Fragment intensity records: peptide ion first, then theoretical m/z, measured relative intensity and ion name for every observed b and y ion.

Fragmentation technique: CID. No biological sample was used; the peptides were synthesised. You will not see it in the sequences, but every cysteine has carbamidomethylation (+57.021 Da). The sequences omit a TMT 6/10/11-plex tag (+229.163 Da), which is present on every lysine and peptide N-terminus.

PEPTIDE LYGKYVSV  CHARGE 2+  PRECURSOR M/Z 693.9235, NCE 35
-----
343.254 = 17% b1
460.802 = 16% b4 2+
506.318 = 10% b2
522.800 = 2% y7 2+
542.334 = 58% b5 2+
563.339 = 2% b3
591.868 = 100% b6 2+
635.384 = 55% b7 2+
824.508 = 2% y5
881.529 = 15% y6
920.597 = 1% b4
1044.593 = 26% y7
-----

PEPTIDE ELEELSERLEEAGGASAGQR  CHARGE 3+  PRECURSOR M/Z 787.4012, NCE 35
-----
359.213 = 21% b1
360.199 = 6% y3
431.236 = 6% y4
472.297 = 12% b2
518.268 = 9% y5
573.281 = 7% y12 2+
589.305 = 7% y6
601.339 = 37% b3
608.325 = 42% b8 2+
646.327 = 18% y7
651.331 = 69% y13 2+
664.867 = 10% b9 2+
703.348 = 45% y8
715.853 = 32% y14 2+
729.388 = 84% b10 2+
730.382 = 81% b4
759.369 = 20% y15 2+
774.385 = 55% y9
793.909 = 30% b11 2+
815.911 = 100% y16 2+
829.428 = 24% b12 2+
843.466 = 36% b5
857.938 = 16% b13 2+
880.432 = 50% y17 2+
886.449 = 46% b14 2+
903.428 = 56% y10
921.968 = 38% b15 2+
930.498 = 19% b6
944.953 = 29% y18 2+
965.484 = 40% b16 2+
1001.002 = 11% b17 2+
1001.495 = 42% y19 2+
1029.513 = 26% b18 2+
1032.470 = 21% y11
1059.541 = 19% b7
1093.542 = 46% b19 2+
1145.555 = 25% y12
1215.642 = 1% b8
1301.656 = 3% y13
1430.698 = 2% y14
1457.769 = 3% b10
-----

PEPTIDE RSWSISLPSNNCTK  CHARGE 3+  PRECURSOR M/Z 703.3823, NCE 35
-----
319.181 = 3% y3 2+
330.195 = 3% b3 2+
373.711 = 3% b4 2+
376.276 = 32% y1
386.271 = 3% b1
430.253 = 8% b5 2+
433.224 = 4% y5 2+
473.303 = 38% b2
476.740 = 4% y6 2+
477.323 = 38% y2
525.266 = 100% y7 2+
530.311 = 54% b7 2+
578.837 = 14% b8 2+
581.808 = 28% y8 2+
622.353 = 21% b9 2+
625.324 = 4% y9 2+
637.354 = 34% y3
659.383 = 7% b3
679.375 = 34% b10 2+
681.866 = 56% y10 2+
736.396 = 18% b11 2+
746.415 = 1% b4
751.397 = 20% y4
816.412 = 20% b12 2+
818.422 = 3% y12 2+
859.499 = 11% b5
861.938 = 1% y13 2+
865.440 = 13% y5
866.936 = 13% b13 2+
946.531 = 21% b6
952.472 = 15% y6
1049.525 = 61% y7
1059.615 = 56% b7
1162.609 = 4% y8
1243.700 = 3% b9
1249.641 = 11% y9
1357.743 = 1% b10
-----

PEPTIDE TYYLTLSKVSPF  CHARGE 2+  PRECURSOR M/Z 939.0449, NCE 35
-----
331.218 = 9% b1
350.171 = 2% y3
494.281 = 18% b2
657.345 = 30% b3
692.408 = 5% y10 2+
714.929 = 100% b8 2+
770.429 = 25% b4
773.940 = 5% y11 2+
806.497 = 14% y5
807.979 = 61% b10 2+
856.505 = 2% b11 2+
871.476 = 34% b5
893.529 = 27% y6
984.560 = 11% b6
1006.613 = 11% y7
1071.592 = 7% b7
1107.661 = 18% y8
1220.745 = 9% y9
1383.808 = 5% y10
1546.872 = 2% y11
-----

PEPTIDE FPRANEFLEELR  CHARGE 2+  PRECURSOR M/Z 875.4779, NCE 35
-----
288.203 = 34% y2
377.239 = 18% b1
417.246 = 18% y3
472.761 = 5% b6 2+
474.291 = 1% b2
546.288 = 6% y4
602.837 = 6% b8 2+
630.393 = 8% b3
659.372 = 5% y5
667.359 = 11% b9 2+
687.362 = 22% y11 2+
701.430 = 2% b4
731.880 = 52% b10 2+
788.422 = 40% b11 2+
806.441 = 35% y6
815.473 = 8% b5
935.483 = 4% y7
944.515 = 31% b6
1049.526 = 7% y8
1091.583 = 4% b7
1120.563 = 18% y9
1204.668 = 6% b8
1333.710 = 46% b9
1373.717 = 7% y11
1462.753 = 100% b10
1575.837 = 33% b11
-----

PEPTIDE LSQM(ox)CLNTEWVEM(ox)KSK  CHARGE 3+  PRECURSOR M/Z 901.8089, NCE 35
-----
691.399 = 14% y7 2+
865.411 = 100% b5
1181.086 = 29% y15 2+
-----

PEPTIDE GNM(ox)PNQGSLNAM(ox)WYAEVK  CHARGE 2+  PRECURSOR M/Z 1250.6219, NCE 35
-----
376.276 = 60% y1
401.235 = 20% b2
475.344 = 80% y2
548.270 = 35% b3
604.387 = 60% y3
675.424 = 85% y4
759.366 = 15% b5
838.487 = 80% y5
887.424 = 40% b6
944.446 = 20% b7
976.991 = 15% y15 2+
1024.567 = 100% y6
1031.478 = 25% b8
1050.508 = 5% y16 2+
1107.530 = 60% y17 2+
1144.562 = 45% b9
1171.602 = 45% y7
1258.605 = 25% b10
1329.642 = 40% b11
1356.682 = 50% y9
1469.766 = 20% y10
1476.677 = 25% b12
1556.798 = 20% y11
1613.819 = 50% y12
1662.757 = 20% b13
1741.878 = 10% y13
1825.820 = 25% b14
1855.921 = 5% y14
1896.857 = 20% b15
1952.974 = 50% y15
-----

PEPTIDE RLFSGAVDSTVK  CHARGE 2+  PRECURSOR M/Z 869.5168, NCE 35
-----
376.276 = 37% y1
386.271 = 7% b1
475.344 = 8% y2
480.795 = 2% b7 2+
499.355 = 1% b2
538.309 = 2% b8 2+
546.809 = 2% y9 2+
576.392 = 4% y3
581.825 = 1% b9 2+
620.343 = 1% y10 2+
646.424 = 7% b3
663.424 = 88% y4
676.885 = 2% y11 2+
681.883 = 23% b11 2+
733.456 = 27% b4
778.451 = 6% y5
790.477 = 22% b5
877.519 = 1% y6
960.583 = 3% b7
1005.578 = 28% y8
1075.610 = 100% b8
1092.610 = 4% y9
1162.642 = 2% b9
1239.678 = 4% y10
1263.689 = 7% b10
1352.762 = 12% y11
1362.758 = 21% b11
-----

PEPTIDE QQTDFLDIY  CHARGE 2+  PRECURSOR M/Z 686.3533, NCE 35
-----
295.165 = 9% y2
410.192 = 4% y3
486.287 = 4% b2
523.276 = 9% y4
587.335 = 39% b3
670.345 = 9% y5
702.362 = 9% b4
849.430 = 13% b5
962.514 = 17% b6
1077.541 = 100% b7
-----

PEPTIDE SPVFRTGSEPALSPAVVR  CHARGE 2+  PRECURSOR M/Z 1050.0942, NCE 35
-----
317.202 = 1% b1
373.256 = 2% y3
513.323 = 6% b3
541.346 = 6% y5
595.822 = 3% b9 2+
628.378 = 8% y6
642.351 = 2% y13 2+
644.348 = 2% b10 2+
660.392 = 6% b4
679.867 = 11% b11 2+
736.409 = 5% b12 2+
741.462 = 3% y7
779.925 = 6% b13 2+
793.936 = 2% y15 2+
812.499 = 2% y8
816.493 = 6% b5
828.451 = 4% b14 2+
843.470 = 1% y16 2+
863.970 = 28% b15 2+
891.997 = 30% y17 2+
909.552 = 100% y9
913.504 = 28% b16 2+
917.541 = 6% b6
963.038 = 26% b17 2+
974.562 = 1% b7
1038.594 = 4% y10
1061.594 = 5% b8
1125.626 = 3% y11
1182.648 = 7% y12
1190.637 = 50% b9
1283.695 = 21% y13
1358.727 = 1% b11
1471.811 = 6% b12
1558.843 = 9% b13
1655.895 = 2% b14
1726.932 = 2% b15
1826.001 = 5% b16
1925.069 = 17% b17
-----

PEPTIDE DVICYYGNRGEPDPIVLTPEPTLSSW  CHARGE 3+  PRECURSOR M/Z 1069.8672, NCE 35
-----
492.245 = 2% y4
557.350 = 3% b3
593.293 = 1% y5
685.840 = 4% b9 2+
690.346 = 17% y6
714.351 = 2% b10 2+
778.872 = 20% b11 2+
819.388 = 3% y7
827.398 = 5% b12 2+
880.444 = 7% b5
884.912 = 63% b13 2+
916.441 = 42% y8
933.438 = 7% b14 2+
989.980 = 41% b15 2+
997.515 = 13% y18 2+
1017.489 = 54% y9
1039.514 = 68% b16 2+
1043.507 = 17% b6
1054.537 = 6% y19 2+
1083.047 = 2% y20 2+
1096.056 = 75% b17 2+
1100.528 = 2% b7
1130.573 = 15% y10
1146.580 = 100% b18 2+
1164.579 = 1% y21 2+
1195.107 = 4% b19 2+
1214.571 = 2% b8
1229.641 = 9% y11
1246.111 = 3% y22 2+
1259.628 = 43% b20 2+
1308.154 = 1% b21 2+
1326.126 = 1% y23 2+
1342.725 = 3% y12
1358.678 = 6% b22 2+
1370.672 = 1% b9
1382.668 = 3% y24 2+
1415.220 = 13% b23 2+
1427.694 = 2% b10
1432.202 = 2% y25 2+
1439.778 = 6% y13
1458.736 = 8% b24 2+
1502.252 = 2% b25 2+
1556.736 = 4% b11
1651.858 = 4% y15
1653.789 = 2% b12
1768.816 = 3% b13
-----